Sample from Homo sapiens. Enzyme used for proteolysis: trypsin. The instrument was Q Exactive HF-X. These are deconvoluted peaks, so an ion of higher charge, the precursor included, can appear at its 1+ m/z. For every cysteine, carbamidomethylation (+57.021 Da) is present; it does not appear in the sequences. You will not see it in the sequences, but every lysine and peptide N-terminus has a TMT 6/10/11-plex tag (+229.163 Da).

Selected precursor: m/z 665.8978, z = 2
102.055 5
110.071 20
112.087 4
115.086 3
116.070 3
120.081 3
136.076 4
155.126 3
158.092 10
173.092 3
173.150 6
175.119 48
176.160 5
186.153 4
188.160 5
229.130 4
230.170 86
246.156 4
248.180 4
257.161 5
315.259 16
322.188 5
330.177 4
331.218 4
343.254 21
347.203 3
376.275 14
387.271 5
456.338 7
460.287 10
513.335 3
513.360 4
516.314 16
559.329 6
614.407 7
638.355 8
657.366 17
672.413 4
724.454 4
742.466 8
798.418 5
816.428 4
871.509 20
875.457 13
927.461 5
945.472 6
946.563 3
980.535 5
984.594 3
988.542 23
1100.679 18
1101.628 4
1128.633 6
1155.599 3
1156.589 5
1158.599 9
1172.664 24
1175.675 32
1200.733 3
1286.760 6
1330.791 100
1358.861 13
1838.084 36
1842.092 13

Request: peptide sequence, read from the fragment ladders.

Neutral precursor mass: 1329.781 Da, from m/z 665.8978 at charge 2+.

y ladder from the C-terminus, baseline water + proton = 19.018:
y1 175.119: +156.101 = R
y2 246.156: +71.037 = A
y3 347.203: +101.047 = T
y4 460.287: +113.084 = L/I
y ion 875.457: +415.170 = a stretch of undetermined residues
y ion 988.542: +113.085 = L/I
Remaining mass between the last y ion and MH+: 342.25 = L/I with the terminal +229.16

Reading the b ions from the N-terminus, with a proton (1.007) as the start:
b1 343.254: +342.247 = L/I with the terminal +229.16
b2 456.338: +113.084 = L/I
b3 513.360: +57.022 = G
b4 614.407: +101.047 = T
b5 742.466: +128.059 = Q
b6 871.509: +129.043 = E
b7 984.594: +113.085 = L/I
Taking water and the last b ion from MH+ leaves 328.18 = a stretch of undetermined residues

The peptide assignment is ILGTQEITAR, for which the calculated mass is 1329.782 Da. The masses do not tell L from I, so that choice is not read from the ladders.

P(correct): 99%
Fragment ions: 1330.79 [parent]; 230.17 [cleaved tag]; 175.12 [y1]; 988.54 [y9]; 343.25 [b1]; 871.51 [b6]; 315.26 [a1]; 875.46 [y8]; 460.29 [y4]; 158.09 [y1-NH3]; 742.47 [b5]; 456.34 [b2]; 614.41 [b4]; 102.06 [E immonium]; 513.36 [b3]; 229.13 [y2-NH3]; 246.16 [y2]; 724.45 [b5-H2O]; 112.09 [R-NH3 immonium]; 330.18 [y3-NH3]; 984.59 [b7]; 347.20 [y3]